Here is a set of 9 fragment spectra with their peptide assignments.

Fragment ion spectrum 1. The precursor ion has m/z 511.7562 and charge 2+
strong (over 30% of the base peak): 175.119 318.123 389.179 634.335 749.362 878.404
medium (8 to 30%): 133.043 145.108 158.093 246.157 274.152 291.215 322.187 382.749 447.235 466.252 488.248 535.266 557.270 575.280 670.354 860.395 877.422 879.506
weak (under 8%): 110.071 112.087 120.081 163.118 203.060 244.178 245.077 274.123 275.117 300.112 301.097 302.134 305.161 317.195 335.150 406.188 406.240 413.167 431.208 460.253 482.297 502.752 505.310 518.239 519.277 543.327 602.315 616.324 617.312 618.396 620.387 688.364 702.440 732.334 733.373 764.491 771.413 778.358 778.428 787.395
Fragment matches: 175.119 [y1 +R], 335.150 [y2 +C(+57.02)], 535.266 [y4 +SL], 634.335 [y5 +V], 749.362 [y6 +D], 274.152 [b1 +(+144.10)-E], 389.179 [b2 +D], 488.248 [b3 +V], 575.280 [b4 +S], 688.364 [b5 +L], 158.093 [y1-NH3], 318.123 [y2-NH3], 431.208 [y3-NH3], 518.239 [y4-NH3], 616.324 [y5-H2O], 617.312 [y5-NH3], 732.334 [y6-NH3], 557.270 [b4-H2O], 670.354 [b5-H2O], 246.157 [a1], 460.253 [a3], 502.752 [precursor-H2O 2+], 274.123 [internal-LC(+57.02)], 302.134 [internal-DVS], 112.087 [immonium R-NH3], 133.043 [immonium C(cam)], 145.108 [tag ion]
Top hit: (+144.10)-EDVSLC(+57.02)R (prob. 0.99)

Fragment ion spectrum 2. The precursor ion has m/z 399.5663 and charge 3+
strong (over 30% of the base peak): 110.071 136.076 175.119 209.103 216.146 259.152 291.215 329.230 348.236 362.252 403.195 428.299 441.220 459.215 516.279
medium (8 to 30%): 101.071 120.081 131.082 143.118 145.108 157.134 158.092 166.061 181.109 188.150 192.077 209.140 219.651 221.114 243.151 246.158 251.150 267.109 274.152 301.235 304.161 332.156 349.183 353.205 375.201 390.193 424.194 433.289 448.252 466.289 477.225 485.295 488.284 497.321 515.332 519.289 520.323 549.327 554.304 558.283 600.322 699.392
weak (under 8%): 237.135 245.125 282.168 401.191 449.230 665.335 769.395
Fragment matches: 175.119 [y1 +R], 304.161 [y2 +E], 441.220 [y3 +H], 221.114 [y3 2+], 554.304 [y4 +L], 769.395 [y6 +SQ], 216.146 [b1 +(+144.10)-A], 329.230 [b2 +L], 428.299 [b3 +V], 515.332 [b4 +S], 158.092 [y1-NH3], 424.194 [y3-NH3], 665.335 [y5-NH3], 497.321 [b4-H2O], 188.150 [a1], 301.235 [a2], 101.071 [immonium Q], 110.071 [immonium H], 145.108 [tag ion]
Top hit: (+144.10)-ALVSQLHER (prob. 0.99)

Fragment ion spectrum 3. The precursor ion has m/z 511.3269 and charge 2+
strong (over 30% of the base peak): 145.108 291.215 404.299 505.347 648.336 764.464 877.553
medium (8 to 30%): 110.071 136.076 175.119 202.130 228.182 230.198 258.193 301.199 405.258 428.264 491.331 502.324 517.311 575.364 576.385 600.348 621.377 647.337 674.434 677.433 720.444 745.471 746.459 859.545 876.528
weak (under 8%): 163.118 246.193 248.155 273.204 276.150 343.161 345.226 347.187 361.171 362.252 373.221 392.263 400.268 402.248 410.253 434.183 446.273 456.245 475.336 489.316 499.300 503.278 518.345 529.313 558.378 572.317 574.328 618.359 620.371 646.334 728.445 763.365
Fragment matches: 291.215 [y1 +K(+144.10)], 404.299 [y2 +L], 505.347 [y3 +T], 576.385 [y4 +A], 677.433 [y5 +T], 764.464 [y6 +S], 258.193 [b1 +(+144.10)-L], 345.226 [b2 +S], 446.273 [b3 +T], 517.311 [b4 +A], 618.359 [b5 +T], 273.204 [y1-H2O], 558.378 [y4-H2O], 746.459 [y6-H2O], 428.264 [b3-H2O], 499.300 [b4-H2O], 600.348 [b5-H2O], 230.198 [a1], 489.316 [a4], 502.324 [precursor-H2O 2+], 361.171 [internal-STAT], 145.108 [tag ion]
Top hit: (+144.10)-LSTATLK(+144.10) (prob. 0.99)

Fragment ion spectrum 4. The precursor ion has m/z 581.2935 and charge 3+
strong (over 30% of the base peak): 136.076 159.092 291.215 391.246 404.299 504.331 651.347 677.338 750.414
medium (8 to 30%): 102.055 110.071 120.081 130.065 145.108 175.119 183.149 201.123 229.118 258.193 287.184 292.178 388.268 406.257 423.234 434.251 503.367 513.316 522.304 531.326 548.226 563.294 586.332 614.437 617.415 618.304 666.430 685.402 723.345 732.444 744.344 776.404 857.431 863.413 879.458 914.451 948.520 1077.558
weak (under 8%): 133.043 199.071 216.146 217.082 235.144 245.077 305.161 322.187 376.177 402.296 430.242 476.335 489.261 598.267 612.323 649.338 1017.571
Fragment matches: 175.119 [y1 +R], 322.187 [y2 +F], 423.234 [y3 +T], 522.304 [y4 +V], 651.347 [y5 +E], 750.414 [y6 +V], 879.458 [y7 +E], 216.146 [b1 +(+144.10)-A], 287.184 [b2 +A], 434.251 [b3 +F], 563.294 [b4 +E], 677.338 [b5 +N], 863.413 [b6 +W], 305.161 [y2-NH3], 406.257 [a3], 649.338 [a5], 102.055 [immonium E], 120.081 [immonium F], 159.092 [immonium W], 145.108 [tag ion]
Top hit: (+144.10)-AAFENWEVEVTFR (prob. 0.99)

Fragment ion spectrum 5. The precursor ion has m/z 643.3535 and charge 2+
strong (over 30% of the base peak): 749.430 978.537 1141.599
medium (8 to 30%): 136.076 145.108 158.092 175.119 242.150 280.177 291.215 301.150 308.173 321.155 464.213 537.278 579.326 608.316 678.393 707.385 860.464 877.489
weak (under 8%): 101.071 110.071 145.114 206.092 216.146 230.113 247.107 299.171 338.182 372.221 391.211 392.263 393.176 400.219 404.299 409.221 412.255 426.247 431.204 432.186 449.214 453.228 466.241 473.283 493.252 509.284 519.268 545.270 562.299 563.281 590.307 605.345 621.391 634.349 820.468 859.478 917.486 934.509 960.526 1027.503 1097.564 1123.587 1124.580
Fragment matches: 175.119 [y1 +R], 338.182 [y2 +Y], 466.241 [y3 +Q], 579.326 [y4 +I], 678.393 [y5 +V], 749.430 [y6 +A], 877.489 [y7 +Q], 978.537 [y8 +T], 308.173 [b1 +(+144.10)-Y], 409.221 [b2 +T], 537.278 [b3 +Q], 608.316 [b4 +A], 707.385 [b5 +V], 820.468 [b6 +I], 158.092 [y1-NH3], 321.155 [y2-NH3], 449.214 [y3-NH3], 562.299 [y4-NH3], 860.464 [y7-NH3], 960.526 [y8-H2O], 391.211 [b2-H2O], 519.268 [b3-H2O], 590.307 [b4-H2O], 280.177 [a1], 509.284 [a3], 634.349 [precursor-H2O 2+], 230.113 [internal-TQ], 242.150 [internal-IQ], 299.171 [internal-QAV], 301.150 [internal-TQA], 400.219 [internal-TQAV], 412.255 [internal-QAVI], 101.071 [immonium Q], 136.076 [immonium Y], 145.108 [tag ion]
Top hit: (+144.10)-YTQAVIQYR (prob. 0.99)

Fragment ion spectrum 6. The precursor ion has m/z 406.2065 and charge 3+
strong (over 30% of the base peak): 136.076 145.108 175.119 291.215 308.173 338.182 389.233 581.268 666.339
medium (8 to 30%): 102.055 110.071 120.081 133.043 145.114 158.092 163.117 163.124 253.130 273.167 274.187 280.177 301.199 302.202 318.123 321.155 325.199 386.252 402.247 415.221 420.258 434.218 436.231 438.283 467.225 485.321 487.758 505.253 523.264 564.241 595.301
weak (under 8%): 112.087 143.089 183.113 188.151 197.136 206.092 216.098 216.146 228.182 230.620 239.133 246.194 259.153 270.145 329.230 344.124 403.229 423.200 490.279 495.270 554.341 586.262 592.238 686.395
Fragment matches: 175.119 [y1 +R], 338.182 [y2 +Y], 467.225 [y3 +E], 581.268 [y4 +N], 308.173 [b1 +(+144.10)-Y], 436.231 [b2 +Q], 523.264 [b3 +S], 158.092 [y1-NH3], 321.155 [y2-NH3], 564.241 [y4-NH3], 505.253 [b3-H2O], 280.177 [a1], 495.270 [a3], 102.055 [immonium E], 112.087 [immonium R-NH3], 136.076 [immonium Y], 145.108 [tag ion]
Top hit: (+144.10)-YQSLNEYR (prob. 0.99)

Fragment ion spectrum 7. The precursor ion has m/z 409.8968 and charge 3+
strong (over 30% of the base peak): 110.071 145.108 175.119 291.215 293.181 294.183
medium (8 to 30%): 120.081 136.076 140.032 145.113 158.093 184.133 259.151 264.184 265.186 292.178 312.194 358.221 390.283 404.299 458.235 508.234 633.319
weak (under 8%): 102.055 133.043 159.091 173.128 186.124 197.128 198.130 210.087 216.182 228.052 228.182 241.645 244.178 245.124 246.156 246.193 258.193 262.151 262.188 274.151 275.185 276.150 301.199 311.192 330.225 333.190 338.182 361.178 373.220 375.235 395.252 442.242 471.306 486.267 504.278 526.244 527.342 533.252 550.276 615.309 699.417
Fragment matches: 175.119 [y1 +R], 262.151 [y2 +S], 375.235 [y3 +L], 504.278 [y4 +E], 633.319 [y5 +E], 258.193 [b1 +(+144.10)-I], 395.252 [b2 +H], 198.130 [b2 2+], 241.645 [b3 2+ +S], 158.093 [y1-NH3], 245.124 [y2-NH3], 486.267 [y4-H2O], 615.309 [y5-H2O], 102.055 [immonium E], 110.071 [immonium H], 145.108 [tag ion]
Top hit: (+144.10)-IHSLEELSR (prob. 0.99)

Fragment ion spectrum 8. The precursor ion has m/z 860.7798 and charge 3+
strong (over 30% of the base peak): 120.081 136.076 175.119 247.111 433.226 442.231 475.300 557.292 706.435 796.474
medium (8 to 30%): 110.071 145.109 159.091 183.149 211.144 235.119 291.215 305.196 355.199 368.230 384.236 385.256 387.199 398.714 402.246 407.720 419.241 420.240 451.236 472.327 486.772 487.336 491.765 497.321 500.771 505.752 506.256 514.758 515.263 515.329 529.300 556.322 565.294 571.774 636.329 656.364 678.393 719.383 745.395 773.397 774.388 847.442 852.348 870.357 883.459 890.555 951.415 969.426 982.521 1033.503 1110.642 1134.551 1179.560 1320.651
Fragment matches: 175.119 [y1 +R], 385.256 [y3 +PI], 556.322 [y5 +GN], 719.383 [y6 +Y], 847.442 [y7 +Q], 1033.503 [y9 +GE], 1134.551 [y10 +T], 1320.651 [y12 +SV], 420.240 [b2 +(+144.10)-FQ], 557.292 [b3 +H], 656.364 [b4 +V], 407.720 [b6 2+ +GT], 451.236 [b7 2+ +S], 500.771 [b8 2+ +V], 368.230 [y3-NH3], 398.714 [b6-H2O 2+], 883.459 [b7-H2O], 442.231 [b7-H2O 2+], 982.521 [b8-H2O], 491.765 [b8-H2O 2+], 565.294 [b9-H2O 2+], 529.300 [a3], 183.149 [internal-PI-CO], 211.144 [internal-PI], 110.071 [immonium H], 120.081 [immonium F], 136.076 [immonium Y], 145.109 [tag ion]
Top hit: (+144.10)-FQHVGTSVFLSVTGEQYGNPIR (prob. 0.99)

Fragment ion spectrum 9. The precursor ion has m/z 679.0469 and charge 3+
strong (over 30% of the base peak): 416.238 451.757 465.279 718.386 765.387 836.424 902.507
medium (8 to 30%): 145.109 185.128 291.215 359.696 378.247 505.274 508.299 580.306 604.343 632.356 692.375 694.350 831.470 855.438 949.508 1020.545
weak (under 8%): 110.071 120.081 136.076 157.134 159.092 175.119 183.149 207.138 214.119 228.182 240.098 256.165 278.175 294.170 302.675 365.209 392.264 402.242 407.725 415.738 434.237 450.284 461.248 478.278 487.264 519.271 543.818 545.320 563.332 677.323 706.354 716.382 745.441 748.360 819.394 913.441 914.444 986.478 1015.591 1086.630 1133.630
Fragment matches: 291.215 [y1 +K(+144.10)], 378.247 [y2 +S], 465.279 [y3 +S], 580.306 [y4 +D], 694.350 [y5 +N], 765.387 [y6 +A], 836.424 [y7 +A], 949.508 [y8 +L], 1020.545 [y9 +A], 1133.630 [y10 +L], 434.237 [b3 +(+144.10)-STT], 505.274 [b4 +A], 604.343 [b5 +V], 718.386 [b6 +N], 831.470 [b7 +L], 902.507 [b8 +A], 1015.591 [b9 +L], 1086.630 [b10 +A], 677.323 [y5-NH3], 748.360 [y6-NH3], 819.394 [y7-NH3], 487.264 [b4-H2O], 157.134 [internal-LA-CO], 185.128 [internal-LA], 214.119 [internal-VN], 256.165 [internal-ALA], 145.109 [tag ion]
Top hit: (+144.10)-STTAVNLALALAANDSSK(+144.10) (prob. 0.99)

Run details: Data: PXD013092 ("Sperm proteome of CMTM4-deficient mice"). Species: Mus musculus. Conditions of this sample: material: sperm; itraq mix: Cmtm4 knockout and wild type. Protein digestion was performed with trypsin. Note that the instrument was Q Exactive.